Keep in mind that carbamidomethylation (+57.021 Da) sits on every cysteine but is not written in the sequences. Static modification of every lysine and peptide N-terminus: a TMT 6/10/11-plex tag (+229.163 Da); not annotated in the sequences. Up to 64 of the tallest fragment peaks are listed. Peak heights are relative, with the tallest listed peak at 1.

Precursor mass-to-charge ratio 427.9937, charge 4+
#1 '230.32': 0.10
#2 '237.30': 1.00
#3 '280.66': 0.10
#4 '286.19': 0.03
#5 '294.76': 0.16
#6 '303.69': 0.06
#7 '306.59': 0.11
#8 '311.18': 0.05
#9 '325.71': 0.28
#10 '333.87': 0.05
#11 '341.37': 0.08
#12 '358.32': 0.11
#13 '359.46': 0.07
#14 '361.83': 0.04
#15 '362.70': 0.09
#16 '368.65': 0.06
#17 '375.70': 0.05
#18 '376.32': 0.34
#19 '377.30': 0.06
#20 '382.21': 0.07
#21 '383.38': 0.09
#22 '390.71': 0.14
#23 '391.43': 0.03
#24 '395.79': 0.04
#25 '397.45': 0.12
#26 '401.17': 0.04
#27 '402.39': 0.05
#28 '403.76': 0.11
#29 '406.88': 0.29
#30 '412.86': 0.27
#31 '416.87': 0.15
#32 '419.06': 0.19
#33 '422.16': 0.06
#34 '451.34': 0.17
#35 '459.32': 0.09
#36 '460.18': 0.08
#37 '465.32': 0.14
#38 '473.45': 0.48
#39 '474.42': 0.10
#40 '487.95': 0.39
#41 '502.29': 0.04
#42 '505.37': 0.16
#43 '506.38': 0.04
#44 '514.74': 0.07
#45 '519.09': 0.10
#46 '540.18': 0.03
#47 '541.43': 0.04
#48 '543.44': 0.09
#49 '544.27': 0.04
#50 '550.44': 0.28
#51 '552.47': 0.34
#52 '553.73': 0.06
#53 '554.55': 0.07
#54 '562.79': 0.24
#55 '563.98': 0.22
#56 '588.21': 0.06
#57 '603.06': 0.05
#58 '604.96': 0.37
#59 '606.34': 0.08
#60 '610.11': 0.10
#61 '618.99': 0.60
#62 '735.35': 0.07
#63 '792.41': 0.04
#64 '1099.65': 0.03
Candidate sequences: {"QFTEGHVAHPK": "99%"}
Mods: only the fixed ones | Chemical formula: C72[13C]8H123N19[15N]2O20 | Mass error: -0.3 ppm | Source protein: Ribosomal protein L37 (PAPYR_5387, A0ABQ8UJ75) | Protein positions: 77-87 | Protein's organism: Paratrimastix pyriformis | Peptide ends: one end was not made by the enzyme
Ions assigned:
237.30  y(2)²⁺
306.59  y(6)³⁺
325.71  y(7)³⁺
341.37  y(4)²⁺
358.32  b(1)
376.32  y(1)
377.30  y(1) isotope
390.71  y(5)²⁺
459.32  y(6)²⁺
465.32  b(6)²⁺
473.45  y(2)
474.42  y(2) isotope
487.95  y(7)²⁺
505.37  b(2)
506.38  b(2) isotope
514.74  b(7)²⁺
541.43  b(8)-H2O²⁺
543.44  y(8)-H2O²⁺
550.44  b(8)²⁺
552.47  y(8)²⁺
603.06  y(9)²⁺
606.34  b(3)
618.99  b(9)²⁺
735.35  b(4)
792.41  b(5)
1099.65  b(8)

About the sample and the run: Sample origin: Paratrimastix pyriformis. Proteins were proteolysed with trypsin. Instrument: Orbitrap Fusion, CID. Fragment tolerance: 0.5 m/z.